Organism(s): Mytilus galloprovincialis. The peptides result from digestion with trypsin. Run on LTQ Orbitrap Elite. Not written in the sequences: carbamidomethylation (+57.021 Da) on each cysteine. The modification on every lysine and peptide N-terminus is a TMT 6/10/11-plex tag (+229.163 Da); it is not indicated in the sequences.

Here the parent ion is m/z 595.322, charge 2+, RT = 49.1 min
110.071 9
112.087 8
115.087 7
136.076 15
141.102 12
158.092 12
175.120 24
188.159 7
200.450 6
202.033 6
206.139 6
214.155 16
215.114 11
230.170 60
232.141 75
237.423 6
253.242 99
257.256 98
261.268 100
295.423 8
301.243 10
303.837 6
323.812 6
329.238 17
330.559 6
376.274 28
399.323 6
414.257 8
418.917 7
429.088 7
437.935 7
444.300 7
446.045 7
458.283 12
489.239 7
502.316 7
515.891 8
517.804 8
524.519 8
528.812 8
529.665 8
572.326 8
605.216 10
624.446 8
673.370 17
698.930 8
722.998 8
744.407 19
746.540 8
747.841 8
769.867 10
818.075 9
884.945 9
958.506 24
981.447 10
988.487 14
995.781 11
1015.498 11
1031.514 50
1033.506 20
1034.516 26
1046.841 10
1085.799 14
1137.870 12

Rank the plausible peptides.
VENTAVDGR (very high, 99%)

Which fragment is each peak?
y2 at 232.141, intact tag at 230.170, b7 at 958.506, y1 at 175.120, b5 at 744.407, b4 at 673.370, b1 at 329.238, y1-NH3 at 158.092, b2 at 458.283, y2-NH3 at 215.114, a1 at 301.243, R-NH3 immonium at 112.087, b3 at 572.326